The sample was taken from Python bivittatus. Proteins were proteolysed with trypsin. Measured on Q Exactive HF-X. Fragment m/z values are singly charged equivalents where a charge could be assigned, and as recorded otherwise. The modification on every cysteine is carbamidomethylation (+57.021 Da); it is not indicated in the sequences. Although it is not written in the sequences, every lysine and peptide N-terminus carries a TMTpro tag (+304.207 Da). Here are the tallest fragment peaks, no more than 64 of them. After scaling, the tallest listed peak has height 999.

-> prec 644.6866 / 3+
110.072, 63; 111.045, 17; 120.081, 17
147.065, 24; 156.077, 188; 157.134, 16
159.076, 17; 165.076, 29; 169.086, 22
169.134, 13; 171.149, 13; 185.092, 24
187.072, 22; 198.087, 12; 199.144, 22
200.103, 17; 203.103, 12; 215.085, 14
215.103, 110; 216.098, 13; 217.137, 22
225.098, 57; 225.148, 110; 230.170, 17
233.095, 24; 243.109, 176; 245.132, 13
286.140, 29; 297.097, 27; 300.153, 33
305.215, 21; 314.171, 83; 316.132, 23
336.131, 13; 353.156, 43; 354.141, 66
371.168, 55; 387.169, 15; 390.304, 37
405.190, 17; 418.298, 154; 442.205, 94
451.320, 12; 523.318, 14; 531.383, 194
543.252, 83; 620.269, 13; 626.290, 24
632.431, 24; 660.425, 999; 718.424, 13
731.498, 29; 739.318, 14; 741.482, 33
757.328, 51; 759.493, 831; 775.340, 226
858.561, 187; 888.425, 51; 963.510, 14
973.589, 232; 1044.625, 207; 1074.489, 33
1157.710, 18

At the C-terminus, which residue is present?
Histidine, H.

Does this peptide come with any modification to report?
None.

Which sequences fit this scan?
1. IIEVVDAIMTTAQSH, probability 0.99

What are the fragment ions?
110.072  imm(H)
156.077  y1
159.076  DA-CO internal
171.149  VV-CO internal
185.092  TT-H2O internal
187.072  DA internal
198.087  QS-H2O internal
199.144  VV internal
200.103  AQ internal
203.103  TT internal
215.085  MT-H2O internal
215.103  VD internal
216.098  QS internal
217.137  IM-CO internal
225.098  y2-H2O
233.095  MT internal
243.109  y2
245.132  IM internal
286.140  VDA internal
300.153  DAI internal
305.215  tag ion
314.171  VVD internal
353.156  y3-H2O
354.141  y3-NH3
371.168  y3
390.304  a1
418.298  b1
442.205  y4
531.383  b2
543.252  y5
626.290  y6-H2O
632.431  a3
660.425  b3
731.498  a4
741.482  b4-H2O
757.328  y7-H2O
759.493  b4
775.340  y7
858.561  b5
888.425  y8
973.589  b6
1044.625  b7
1074.489  y10
1157.710  b8

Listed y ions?
y1, y2, y3, y4, y5, y7, y8 and y10.